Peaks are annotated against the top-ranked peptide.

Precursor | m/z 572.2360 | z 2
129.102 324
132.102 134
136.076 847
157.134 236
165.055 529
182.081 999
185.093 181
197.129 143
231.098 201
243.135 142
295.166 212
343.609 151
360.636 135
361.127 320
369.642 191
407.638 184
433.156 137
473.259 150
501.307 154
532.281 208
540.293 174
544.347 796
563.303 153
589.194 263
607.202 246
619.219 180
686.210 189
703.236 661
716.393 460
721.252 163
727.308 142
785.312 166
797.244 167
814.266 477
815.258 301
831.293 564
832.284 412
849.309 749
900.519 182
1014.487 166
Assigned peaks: 182.081 y1 | 136.076 imm(Y) | 849.309 b7 | 703.236 b6-H2O | 831.293 b7-H2O | 832.284 b7-NH3 | 589.194 b5-H2O | 607.202 b5 | 295.166 y2 | 231.098 b2 | 785.312 b7-CH4SO | 721.252 b6
Best candidate: ETDNM(ox)NQIY [very high, 99%]
PTMs: oxidation on M5
Precursor mass error: +2.1 ppm
Protein: Serine/threonine-protein phosphatase 5 (PPP5C, P53041)
Organism: Homo sapiens
Observed mass: 1142.457 Da

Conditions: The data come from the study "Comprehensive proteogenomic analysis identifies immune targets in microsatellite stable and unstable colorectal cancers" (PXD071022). Biological source: Homo sapiens. Experimental condition: material: primary tumor tissue (colon); clinical group: colorectal adenocarcinoma; extract: HLA class I peptides (W6/32 immunoprecipitation). A protease was not used on the sample before the peptides were measured. Acquired on Orbitrap Ascend.